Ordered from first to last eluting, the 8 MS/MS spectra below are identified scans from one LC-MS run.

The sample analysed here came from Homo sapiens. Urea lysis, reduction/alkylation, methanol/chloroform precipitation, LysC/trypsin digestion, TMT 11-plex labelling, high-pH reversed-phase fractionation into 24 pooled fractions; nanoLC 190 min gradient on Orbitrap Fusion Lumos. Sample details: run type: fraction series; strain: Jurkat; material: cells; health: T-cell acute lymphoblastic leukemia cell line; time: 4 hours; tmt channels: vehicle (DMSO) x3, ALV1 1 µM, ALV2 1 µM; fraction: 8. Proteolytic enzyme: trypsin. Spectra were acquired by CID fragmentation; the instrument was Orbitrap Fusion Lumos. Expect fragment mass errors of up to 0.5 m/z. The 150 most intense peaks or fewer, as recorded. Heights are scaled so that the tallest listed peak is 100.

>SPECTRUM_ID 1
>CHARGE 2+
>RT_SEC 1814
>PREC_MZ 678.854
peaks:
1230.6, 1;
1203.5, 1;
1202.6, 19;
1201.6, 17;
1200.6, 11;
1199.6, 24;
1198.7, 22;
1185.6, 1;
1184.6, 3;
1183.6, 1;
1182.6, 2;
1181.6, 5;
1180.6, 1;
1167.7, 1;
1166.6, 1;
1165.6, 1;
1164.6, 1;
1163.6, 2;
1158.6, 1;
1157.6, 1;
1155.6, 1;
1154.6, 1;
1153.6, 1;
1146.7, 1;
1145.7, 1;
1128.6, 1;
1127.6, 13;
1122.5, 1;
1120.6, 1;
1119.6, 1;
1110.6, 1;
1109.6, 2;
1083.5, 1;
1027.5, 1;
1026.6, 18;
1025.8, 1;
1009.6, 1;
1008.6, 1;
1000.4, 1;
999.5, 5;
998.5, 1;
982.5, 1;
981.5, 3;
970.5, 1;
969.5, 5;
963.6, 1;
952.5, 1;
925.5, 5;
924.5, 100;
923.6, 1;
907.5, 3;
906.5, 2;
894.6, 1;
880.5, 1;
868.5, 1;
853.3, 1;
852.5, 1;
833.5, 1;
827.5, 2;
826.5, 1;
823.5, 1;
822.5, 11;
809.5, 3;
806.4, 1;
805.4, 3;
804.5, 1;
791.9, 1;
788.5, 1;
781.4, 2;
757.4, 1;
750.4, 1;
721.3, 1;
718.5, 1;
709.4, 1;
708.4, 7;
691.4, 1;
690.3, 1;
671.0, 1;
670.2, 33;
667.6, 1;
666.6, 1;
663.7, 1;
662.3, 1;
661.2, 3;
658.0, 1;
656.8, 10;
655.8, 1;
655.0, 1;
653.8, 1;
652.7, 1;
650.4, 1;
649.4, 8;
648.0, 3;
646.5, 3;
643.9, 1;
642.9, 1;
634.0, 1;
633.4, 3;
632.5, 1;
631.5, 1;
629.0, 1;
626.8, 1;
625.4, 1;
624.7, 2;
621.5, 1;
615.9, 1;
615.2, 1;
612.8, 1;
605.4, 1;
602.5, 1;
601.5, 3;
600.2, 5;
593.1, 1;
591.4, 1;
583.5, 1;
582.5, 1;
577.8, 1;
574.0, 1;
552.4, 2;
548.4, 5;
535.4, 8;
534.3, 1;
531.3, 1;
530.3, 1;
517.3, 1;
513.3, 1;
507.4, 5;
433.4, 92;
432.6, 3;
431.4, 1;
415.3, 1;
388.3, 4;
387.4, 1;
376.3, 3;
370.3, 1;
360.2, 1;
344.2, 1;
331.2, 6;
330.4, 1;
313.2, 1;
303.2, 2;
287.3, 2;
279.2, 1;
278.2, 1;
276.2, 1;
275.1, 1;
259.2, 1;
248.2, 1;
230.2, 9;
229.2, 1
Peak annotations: 376.3 is y1 +K[TMT6plex], 433.4 is y2 +G, 548.4 is y3 +D, 708.4 is y4 +C[Carbamidomethyl], 822.5 is y5 +N, 969.5 is y6 +F, 1026.6 is y7 +G, 331.2 is b1 +[TMT6plex]-T, 388.3 is b2 +G, 535.4 is b3 +F, 649.4 is b4 +N, 809.5 is b5 +C[Carbamidomethyl], 924.5 is b6 +D, 981.5 is b7 +G, 805.4 is y5-NH3, 906.5 is b6-H2O, 907.5 is b6-NH3, 303.2 is a1, 507.4 is a3, 670.2 is precursor-H2O^2+, 650.4 is b4 isotope, 709.4 is y4 isotope, 806.4 is y5-NH3 isotope, 823.5 is y5 isotope, 925.5 is b6 isotope, 970.5 is y6 isotope, 982.5 is b7 isotope, 1027.5 is y7 isotope
Sequence: [TMT6plex]-TGFNC[Carbamidomethyl]DGK[TMT6plex] (confidence 99%)

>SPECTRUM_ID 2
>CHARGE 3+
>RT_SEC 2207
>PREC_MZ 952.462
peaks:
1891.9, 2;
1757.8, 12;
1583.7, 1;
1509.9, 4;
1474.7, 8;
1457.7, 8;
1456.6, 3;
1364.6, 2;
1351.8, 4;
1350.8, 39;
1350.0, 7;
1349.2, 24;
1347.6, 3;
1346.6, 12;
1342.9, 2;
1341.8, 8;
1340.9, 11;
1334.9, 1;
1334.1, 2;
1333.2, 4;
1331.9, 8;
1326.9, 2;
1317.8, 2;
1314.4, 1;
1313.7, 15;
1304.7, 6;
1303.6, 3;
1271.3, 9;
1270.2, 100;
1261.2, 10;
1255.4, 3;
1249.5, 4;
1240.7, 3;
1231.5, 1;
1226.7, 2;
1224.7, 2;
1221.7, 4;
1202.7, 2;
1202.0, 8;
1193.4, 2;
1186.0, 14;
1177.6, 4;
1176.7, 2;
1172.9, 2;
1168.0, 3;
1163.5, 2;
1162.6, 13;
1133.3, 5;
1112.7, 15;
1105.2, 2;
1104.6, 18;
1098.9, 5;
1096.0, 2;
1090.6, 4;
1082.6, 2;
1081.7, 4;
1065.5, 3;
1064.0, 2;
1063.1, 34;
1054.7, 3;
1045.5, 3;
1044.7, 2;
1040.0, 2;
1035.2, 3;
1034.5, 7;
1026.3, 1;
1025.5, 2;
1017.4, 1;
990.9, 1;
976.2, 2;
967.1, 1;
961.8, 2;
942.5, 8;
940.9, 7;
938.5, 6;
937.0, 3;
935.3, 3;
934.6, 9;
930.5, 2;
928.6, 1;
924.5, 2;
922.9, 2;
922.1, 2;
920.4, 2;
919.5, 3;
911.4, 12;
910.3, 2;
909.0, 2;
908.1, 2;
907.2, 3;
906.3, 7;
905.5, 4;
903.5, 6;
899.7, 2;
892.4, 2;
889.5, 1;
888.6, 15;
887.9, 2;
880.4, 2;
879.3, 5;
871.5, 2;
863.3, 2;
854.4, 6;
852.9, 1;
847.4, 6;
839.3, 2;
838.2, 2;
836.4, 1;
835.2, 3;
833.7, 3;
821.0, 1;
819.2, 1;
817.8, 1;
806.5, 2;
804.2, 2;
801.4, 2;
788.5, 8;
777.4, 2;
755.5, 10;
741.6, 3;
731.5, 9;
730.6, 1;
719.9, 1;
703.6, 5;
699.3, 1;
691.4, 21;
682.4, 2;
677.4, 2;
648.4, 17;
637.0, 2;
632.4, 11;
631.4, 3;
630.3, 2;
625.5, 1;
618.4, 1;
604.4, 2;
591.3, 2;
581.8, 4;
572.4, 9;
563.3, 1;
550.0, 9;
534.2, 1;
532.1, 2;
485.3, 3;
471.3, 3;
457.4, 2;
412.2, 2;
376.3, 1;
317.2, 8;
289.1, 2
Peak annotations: 591.3 is y6, 648.4 is y7 +G, 905.5 is y9 +QE, 1065.5 is y10 +C[Carbamidomethyl], 1162.6 is y11 +P, 581.8 is y11^2+, 1249.5 is y12 +S, 1346.6 is y13 +P, 1474.7 is y14 +Q, 1757.8 is y17 +PGE, 879.3 is y17^2+, 1034.5 is y20^2+ +PGR, 1063.1 is y21^2+ +G, 1112.7 is y22^2+ +V, 1186.0 is y23^2+ +F, 1221.7 is y24^2+ +A, 1270.2 is y25^2+ +P, 317.2 is b1 +[TMT6plex]-S, 485.3 is b3 +PA, 632.4 is b4 +F, 731.5 is b5 +V, 788.5 is b6 +G, 942.5 is b8 +PG, 550.0 is b9^2+ +R, 691.4 is b12^2+ +PGE, 1509.9 is b13 +Q, 755.5 is b13^2+, 1040.0 is b18^2+, 1104.6 is b19^2+ +E, 1133.3 is b20^2+ +G, 1176.7 is b21^2+ +S, 1240.7 is b22^2+ +Q, 1340.9 is b25^2+ +GGS, 631.4 is y7-NH3, 1456.6 is y14-H2O, 1457.7 is y14-NH3, 1261.2 is y25-H2O^2+, 924.5 is b8-H2O, 1081.7 is b9-NH3, 604.4 is a4, 1082.6 is b9-NH3 isotope, 1163.5 is y11 isotope, 1347.6 is y13 isotope
Sequence: [TMT6plex]-SPAFVGPGRPGEQPSPC[Carbamidomethyl]QEGSQGGSR (confidence 99%)

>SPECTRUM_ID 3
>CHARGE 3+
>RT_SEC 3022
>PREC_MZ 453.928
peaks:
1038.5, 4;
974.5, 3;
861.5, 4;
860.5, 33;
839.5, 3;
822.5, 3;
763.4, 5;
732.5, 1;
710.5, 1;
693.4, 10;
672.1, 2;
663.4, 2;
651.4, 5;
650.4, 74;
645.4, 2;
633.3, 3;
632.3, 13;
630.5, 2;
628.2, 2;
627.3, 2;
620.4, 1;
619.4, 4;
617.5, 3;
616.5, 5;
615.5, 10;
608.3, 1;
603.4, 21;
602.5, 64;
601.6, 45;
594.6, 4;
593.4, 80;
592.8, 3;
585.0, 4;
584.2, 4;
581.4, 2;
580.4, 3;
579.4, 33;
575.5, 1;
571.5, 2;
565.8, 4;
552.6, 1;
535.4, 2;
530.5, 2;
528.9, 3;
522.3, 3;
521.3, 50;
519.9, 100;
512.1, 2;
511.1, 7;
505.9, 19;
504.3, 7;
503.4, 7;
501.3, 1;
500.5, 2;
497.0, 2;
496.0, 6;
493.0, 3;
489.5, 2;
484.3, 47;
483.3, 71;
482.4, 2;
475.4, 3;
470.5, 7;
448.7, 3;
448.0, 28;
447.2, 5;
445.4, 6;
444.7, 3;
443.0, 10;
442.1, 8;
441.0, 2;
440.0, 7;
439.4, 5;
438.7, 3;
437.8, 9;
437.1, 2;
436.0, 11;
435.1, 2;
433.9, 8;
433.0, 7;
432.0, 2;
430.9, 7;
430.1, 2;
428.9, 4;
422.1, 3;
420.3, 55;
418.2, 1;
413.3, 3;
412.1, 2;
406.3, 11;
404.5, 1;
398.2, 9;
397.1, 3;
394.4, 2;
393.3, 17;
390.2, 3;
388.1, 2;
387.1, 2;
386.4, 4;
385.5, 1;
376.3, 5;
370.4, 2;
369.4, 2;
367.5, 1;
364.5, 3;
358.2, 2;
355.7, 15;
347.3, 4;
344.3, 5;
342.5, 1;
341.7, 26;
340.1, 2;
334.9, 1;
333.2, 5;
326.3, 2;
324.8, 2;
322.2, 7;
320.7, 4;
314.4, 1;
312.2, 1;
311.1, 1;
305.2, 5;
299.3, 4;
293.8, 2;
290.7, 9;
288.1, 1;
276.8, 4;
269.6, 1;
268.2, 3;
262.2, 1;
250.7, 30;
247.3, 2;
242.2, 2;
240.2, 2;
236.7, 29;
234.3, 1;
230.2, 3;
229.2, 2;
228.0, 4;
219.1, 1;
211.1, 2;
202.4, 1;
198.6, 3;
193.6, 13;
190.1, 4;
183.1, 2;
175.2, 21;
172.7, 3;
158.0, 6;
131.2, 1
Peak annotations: 175.2 is y1 +R, 322.2 is y2 +F, 393.3 is y3 +A, 521.3 is y4 +Q, 650.4 is y5 +E, 763.4 is y6 +L, 860.5 is y7 +P, 974.5 is y8 +N, 386.4 is b1 +[TMT6plex]-R, 193.6 is b1^2+, 250.7 is b2^2+ +N, 355.7 is b4^2+ +PL, 839.5 is b5 +E, 420.3 is b5^2+, 1038.5 is b7 +QA, 519.9 is b7^2+, 593.4 is b8^2+ +F, 305.2 is y2-NH3, 376.3 is y3-NH3, 632.3 is y5-H2O, 483.3 is b2-NH3, 579.4 is b3-H2O, 693.4 is b4-NH3, 448.0 is precursor-H2O^3+, 394.4 is y3 isotope, 522.3 is y4 isotope, 651.4 is y5 isotope, 861.5 is y7 isotope
Sequence: [TMT6plex]-RNPLEQAFR (confidence 99%)

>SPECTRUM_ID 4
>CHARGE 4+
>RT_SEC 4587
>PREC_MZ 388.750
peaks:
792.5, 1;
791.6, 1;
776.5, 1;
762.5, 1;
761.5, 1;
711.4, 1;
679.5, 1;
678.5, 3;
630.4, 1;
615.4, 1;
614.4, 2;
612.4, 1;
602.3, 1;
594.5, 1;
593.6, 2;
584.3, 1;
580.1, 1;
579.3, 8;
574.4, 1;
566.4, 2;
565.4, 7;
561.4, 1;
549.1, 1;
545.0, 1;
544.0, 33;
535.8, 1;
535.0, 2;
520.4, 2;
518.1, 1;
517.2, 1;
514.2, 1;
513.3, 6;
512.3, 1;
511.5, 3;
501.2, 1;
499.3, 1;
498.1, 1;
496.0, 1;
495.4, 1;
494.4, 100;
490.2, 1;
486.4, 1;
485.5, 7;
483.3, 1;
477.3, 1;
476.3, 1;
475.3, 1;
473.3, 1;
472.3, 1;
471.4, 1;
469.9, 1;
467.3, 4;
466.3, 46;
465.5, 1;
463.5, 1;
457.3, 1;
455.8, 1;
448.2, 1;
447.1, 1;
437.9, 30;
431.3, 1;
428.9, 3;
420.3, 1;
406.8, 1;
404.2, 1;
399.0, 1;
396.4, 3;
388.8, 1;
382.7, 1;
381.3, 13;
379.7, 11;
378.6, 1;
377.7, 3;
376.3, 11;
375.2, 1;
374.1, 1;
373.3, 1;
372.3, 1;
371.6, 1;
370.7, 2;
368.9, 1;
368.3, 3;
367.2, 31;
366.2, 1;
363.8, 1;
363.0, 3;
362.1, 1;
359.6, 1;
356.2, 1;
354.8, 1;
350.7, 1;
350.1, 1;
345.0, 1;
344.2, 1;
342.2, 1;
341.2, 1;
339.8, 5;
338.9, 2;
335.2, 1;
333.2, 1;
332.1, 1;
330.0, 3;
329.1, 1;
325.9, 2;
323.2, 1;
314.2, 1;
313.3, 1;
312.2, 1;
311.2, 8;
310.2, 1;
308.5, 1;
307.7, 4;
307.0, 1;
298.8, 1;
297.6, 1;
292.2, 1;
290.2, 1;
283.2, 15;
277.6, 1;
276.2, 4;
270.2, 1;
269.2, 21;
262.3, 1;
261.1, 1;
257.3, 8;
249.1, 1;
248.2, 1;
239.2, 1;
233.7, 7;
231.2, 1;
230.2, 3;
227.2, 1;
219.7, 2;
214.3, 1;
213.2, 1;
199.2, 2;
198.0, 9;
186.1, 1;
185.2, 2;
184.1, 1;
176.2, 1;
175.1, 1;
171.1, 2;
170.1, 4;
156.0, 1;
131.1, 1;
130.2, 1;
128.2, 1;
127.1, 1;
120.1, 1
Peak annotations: 376.3 is y1 +K[TMT6plex], 513.3 is y2 +H, 257.3 is y2^2+, 307.7 is y3^2+ +T, 381.3 is y4^2+ +F, 437.9 is y5^2+ +L, 494.4 is y6^2+ +I, 544.0 is y7^2+ +V, 593.6 is y8^2+ +V, 367.2 is b1 +[TMT6plex]-H, 466.3 is b2 +V, 233.7 is b2^2+, 565.4 is b3 +V, 283.2 is b3^2+, 678.5 is b4 +I, 339.8 is b4^2+, 396.4 is b5^2+ +L, 511.5 is b7-H2O^2+, 368.3 is b1 isotope, 467.3 is b2 isotope, 514.2 is y2 isotope, 566.4 is b3 isotope, 679.5 is b4 isotope
Sequence: [TMT6plex]-HVVILFTHK[TMT6plex] (confidence 99%)

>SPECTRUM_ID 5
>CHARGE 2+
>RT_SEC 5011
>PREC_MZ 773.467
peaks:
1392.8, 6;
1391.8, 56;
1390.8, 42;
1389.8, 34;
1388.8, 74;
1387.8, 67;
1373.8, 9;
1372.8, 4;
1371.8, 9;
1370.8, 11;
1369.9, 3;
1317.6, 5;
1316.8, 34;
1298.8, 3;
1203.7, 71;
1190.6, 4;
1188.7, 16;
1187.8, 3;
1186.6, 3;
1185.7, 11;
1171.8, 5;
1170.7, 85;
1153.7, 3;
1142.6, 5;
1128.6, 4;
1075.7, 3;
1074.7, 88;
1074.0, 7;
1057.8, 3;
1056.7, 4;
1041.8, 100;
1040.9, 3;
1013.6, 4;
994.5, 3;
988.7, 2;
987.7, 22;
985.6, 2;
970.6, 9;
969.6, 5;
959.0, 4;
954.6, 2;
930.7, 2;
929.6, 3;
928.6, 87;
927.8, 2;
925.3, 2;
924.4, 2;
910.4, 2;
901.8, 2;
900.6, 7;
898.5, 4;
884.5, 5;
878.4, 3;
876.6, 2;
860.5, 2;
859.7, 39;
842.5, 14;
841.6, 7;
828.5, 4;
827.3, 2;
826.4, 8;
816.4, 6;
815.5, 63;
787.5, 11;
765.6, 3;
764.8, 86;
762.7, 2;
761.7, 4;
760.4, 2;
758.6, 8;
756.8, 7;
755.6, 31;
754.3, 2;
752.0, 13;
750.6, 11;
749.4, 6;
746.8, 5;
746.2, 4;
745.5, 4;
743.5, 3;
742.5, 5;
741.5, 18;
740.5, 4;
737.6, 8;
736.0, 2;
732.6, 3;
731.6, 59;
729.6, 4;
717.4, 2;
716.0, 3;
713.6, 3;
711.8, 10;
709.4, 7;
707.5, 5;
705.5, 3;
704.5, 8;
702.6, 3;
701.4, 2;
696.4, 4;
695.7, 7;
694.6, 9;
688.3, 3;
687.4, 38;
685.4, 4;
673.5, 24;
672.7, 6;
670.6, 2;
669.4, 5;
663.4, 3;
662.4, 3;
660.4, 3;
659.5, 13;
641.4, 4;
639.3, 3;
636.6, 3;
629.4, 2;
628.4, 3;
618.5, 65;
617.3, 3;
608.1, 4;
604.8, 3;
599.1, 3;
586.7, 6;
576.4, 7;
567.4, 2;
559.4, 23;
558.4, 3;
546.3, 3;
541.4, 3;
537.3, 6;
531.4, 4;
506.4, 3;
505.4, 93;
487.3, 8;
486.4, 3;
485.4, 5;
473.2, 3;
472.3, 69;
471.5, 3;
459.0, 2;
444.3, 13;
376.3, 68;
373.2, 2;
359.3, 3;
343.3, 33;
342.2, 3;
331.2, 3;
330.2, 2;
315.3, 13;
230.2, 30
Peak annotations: 376.3 is y1 +K[TMT6plex], 505.4 is y2 +E, 618.5 is y3 +I, 731.6 is y4 +L, 859.7 is y5 +Q, 987.7 is y6 +Q, 1074.7 is y7 +S, 1203.7 is y8 +E, 343.3 is b1 +[TMT6plex]-L, 472.3 is b2 +E, 559.4 is b3 +S, 687.4 is b4 +Q, 815.5 is b5 +Q, 928.6 is b6 +L, 1041.8 is b7 +I, 1170.7 is b8 +E, 359.3 is y1-NH3, 487.3 is y2-H2O, 713.6 is y4-H2O, 841.6 is y5-H2O, 842.5 is y5-NH3, 969.6 is y6-H2O, 970.6 is y6-NH3, 1056.7 is y7-H2O, 1185.7 is y8-H2O, 541.4 is b3-H2O, 669.4 is b4-H2O, 1153.7 is b8-NH3, 315.3 is a1, 444.3 is a2, 531.4 is a3, 659.5 is a4, 787.5 is a5, 764.8 is precursor-H2O^2+, 473.2 is b2 isotope, 506.4 is y2 isotope, 670.6 is b4-H2O isotope, 688.3 is b4 isotope, 732.6 is y4 isotope, 816.4 is b5 isotope, 860.5 is y5 isotope, 929.6 is b6 isotope, 988.7 is y6 isotope, 1057.8 is y7-H2O isotope, 1075.7 is y7 isotope, 1171.8 is b8 isotope
Sequence: [TMT6plex]-LESQQLIEK[TMT6plex] (confidence 99%)

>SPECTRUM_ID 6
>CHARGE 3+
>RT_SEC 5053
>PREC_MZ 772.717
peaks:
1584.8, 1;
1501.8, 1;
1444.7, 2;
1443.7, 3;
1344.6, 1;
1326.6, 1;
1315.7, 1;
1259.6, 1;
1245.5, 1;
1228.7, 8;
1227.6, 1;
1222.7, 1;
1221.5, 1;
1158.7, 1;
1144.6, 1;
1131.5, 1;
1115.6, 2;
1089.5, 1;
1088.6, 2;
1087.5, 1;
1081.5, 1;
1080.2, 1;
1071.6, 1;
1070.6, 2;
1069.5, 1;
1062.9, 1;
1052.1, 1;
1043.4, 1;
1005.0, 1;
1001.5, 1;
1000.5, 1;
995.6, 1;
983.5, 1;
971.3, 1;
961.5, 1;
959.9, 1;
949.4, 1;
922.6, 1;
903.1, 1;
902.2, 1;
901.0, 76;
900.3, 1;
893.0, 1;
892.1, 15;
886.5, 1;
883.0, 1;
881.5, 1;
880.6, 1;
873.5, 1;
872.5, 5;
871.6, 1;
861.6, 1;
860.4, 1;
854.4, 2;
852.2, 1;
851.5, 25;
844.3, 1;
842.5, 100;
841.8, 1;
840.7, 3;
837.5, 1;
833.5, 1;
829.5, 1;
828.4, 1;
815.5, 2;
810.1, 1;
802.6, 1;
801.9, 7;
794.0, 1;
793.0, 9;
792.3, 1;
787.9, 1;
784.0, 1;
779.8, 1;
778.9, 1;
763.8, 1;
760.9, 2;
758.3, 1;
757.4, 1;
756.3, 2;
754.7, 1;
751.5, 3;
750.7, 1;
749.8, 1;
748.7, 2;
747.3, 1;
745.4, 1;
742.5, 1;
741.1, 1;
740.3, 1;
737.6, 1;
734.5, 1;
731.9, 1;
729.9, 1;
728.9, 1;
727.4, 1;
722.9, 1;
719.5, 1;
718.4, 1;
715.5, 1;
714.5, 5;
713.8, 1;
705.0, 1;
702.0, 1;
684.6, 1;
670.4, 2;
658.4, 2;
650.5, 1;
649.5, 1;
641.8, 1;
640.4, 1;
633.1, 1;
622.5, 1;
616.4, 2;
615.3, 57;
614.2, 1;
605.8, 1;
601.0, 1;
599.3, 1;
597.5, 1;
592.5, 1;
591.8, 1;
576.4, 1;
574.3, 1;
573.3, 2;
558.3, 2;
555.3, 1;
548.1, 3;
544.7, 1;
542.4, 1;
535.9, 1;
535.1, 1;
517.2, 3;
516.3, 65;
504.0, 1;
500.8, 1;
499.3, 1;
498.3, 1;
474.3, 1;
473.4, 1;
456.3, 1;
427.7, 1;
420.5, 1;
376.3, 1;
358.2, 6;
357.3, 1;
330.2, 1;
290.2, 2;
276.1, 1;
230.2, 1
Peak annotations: 516.3 is y4, 615.3 is y5 +V, 714.5 is y6 +V, 872.5 is y8 +GT, 358.2 is b1 +[TMT6plex]-Q, 840.7 is b7, 1115.6 is b9 +C[Carbamidomethyl]D, 1228.7 is b10 +I, 751.5 is b13^2+ +SEG, 801.9 is b14^2+ +T, 851.5 is b15^2+ +V, 901.0 is b16^2+ +V, 793.0 is b14-H2O^2+, 842.5 is b15-H2O^2+, 892.1 is b16-H2O^2+, 517.2 is y4 isotope, 616.4 is y5 isotope, 715.5 is y6 isotope, 841.8 is b7 isotope, 873.5 is y8 isotope
Sequence: [TMT6plex]-QPSGAGLC[Carbamidomethyl]DISEGTVVPEDR (confidence 99%)

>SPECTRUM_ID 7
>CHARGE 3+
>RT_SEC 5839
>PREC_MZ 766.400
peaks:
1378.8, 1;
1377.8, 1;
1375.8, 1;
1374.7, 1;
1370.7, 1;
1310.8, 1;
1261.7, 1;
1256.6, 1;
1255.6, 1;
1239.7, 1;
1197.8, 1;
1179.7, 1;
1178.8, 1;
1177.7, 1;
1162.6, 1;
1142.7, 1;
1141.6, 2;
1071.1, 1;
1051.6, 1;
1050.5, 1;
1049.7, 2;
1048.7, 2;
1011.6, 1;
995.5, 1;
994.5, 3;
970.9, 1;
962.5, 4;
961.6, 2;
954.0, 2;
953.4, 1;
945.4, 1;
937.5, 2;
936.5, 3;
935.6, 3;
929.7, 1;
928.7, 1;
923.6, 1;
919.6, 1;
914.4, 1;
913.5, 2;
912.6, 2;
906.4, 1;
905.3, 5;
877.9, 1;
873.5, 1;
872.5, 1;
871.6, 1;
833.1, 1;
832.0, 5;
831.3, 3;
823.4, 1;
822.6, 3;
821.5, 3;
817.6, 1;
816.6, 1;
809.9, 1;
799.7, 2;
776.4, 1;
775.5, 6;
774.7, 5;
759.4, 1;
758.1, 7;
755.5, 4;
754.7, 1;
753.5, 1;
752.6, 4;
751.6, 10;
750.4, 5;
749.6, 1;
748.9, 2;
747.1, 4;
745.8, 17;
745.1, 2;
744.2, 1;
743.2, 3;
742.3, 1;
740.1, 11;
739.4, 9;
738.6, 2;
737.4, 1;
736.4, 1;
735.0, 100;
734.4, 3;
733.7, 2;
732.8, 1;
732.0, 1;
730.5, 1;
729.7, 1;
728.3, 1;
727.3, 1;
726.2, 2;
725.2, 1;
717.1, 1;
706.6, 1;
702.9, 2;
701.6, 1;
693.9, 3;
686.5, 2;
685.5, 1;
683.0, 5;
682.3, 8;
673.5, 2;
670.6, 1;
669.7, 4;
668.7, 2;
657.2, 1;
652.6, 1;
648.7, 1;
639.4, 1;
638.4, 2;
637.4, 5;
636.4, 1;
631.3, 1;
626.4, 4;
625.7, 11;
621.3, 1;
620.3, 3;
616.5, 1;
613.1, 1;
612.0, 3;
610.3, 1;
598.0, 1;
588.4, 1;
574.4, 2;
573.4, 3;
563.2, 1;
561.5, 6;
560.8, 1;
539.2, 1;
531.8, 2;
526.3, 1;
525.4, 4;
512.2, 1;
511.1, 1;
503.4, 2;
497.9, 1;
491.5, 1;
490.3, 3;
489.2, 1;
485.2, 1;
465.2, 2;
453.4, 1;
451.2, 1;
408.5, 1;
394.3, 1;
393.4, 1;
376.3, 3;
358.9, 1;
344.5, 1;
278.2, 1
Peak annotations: 376.3 is y1 +K[TMT6plex], 637.4 is y3 +M[Oxidation]N, 750.4 is y4 +I, 821.5 is y5 +A, 935.6 is y6 +N, 1048.7 is y7 +L, 912.6 is b5, 1049.7 is b6 +H, 625.7 is b8^2+ +AE, 961.6 is b14^2+, 734.4 is b4-H2O, 638.4 is y3 isotope, 1050.5 is b6 isotope
Sequence: [TMT6plex]-YPYVC[Carbamidomethyl]HAELNAIM[Oxidation]NK[TMT6plex] (confidence 99%)

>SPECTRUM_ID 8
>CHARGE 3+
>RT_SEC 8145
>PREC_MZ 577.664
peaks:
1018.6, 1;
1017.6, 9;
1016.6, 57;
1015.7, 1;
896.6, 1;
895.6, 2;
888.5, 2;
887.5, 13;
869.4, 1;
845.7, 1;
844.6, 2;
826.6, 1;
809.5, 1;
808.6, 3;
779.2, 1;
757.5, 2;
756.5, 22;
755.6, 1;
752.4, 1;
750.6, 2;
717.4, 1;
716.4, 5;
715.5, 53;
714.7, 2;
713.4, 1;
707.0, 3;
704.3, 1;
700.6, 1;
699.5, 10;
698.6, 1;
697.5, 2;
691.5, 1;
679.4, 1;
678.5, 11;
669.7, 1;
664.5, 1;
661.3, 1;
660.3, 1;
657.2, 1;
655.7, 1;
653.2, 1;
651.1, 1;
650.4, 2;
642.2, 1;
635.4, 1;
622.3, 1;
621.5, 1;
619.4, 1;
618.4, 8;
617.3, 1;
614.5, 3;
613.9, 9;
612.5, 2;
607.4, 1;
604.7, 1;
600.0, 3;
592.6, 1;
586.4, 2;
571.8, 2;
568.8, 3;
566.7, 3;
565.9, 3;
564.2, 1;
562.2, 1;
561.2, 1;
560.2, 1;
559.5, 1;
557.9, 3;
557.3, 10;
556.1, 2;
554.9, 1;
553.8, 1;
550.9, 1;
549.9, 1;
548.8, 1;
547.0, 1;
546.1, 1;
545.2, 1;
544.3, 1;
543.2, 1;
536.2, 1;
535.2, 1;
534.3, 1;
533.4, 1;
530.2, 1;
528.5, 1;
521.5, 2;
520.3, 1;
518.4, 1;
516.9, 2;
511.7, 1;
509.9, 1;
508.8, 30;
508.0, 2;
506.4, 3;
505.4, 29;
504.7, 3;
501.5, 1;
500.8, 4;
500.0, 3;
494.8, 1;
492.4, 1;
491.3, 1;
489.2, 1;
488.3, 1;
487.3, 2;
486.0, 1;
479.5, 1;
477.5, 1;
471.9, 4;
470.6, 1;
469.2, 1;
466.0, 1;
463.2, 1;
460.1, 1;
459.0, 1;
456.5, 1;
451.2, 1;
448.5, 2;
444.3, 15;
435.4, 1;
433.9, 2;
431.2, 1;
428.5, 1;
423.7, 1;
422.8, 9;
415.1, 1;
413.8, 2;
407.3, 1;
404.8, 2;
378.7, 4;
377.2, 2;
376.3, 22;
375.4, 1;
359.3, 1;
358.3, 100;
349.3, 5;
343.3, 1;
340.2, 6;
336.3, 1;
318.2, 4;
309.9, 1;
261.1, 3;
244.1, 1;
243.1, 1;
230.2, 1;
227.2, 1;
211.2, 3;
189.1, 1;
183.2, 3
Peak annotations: 376.3 is y1 +K[TMT6plex], 505.4 is y2 +E, 618.4 is y3 +L, 715.5 is y4 +P, 844.6 is y5 +E, 422.8 is y5^2+, 516.9 is y7^2+ +GM, 586.4 is b3 +[TMT6plex]-LEN, 699.5 is b4 +I, 756.5 is b5 +G, 378.7 is b5^2+, 887.5 is b6 +M, 1016.6 is b7 +E, 508.8 is b7^2+, 557.3 is b8^2+ +P, 613.9 is b9^2+ +L, 678.5 is b10^2+ +E, 413.8 is y5-H2O^2+, 358.3 is y1-H2O or y4^2+, 444.3 is b6^2+ or a2, 377.2 is y1 isotope, 506.4 is y2 isotope, 619.4 is y3 isotope, 700.6 is b4 isotope, 716.4 is y4 isotope, 757.5 is b5 isotope, 845.7 is y5 isotope, 888.5 is b6 isotope, 1017.6 is b7 isotope
Sequence: [TMT6plex]-LENIGMEPLEK[TMT6plex] (confidence 99%)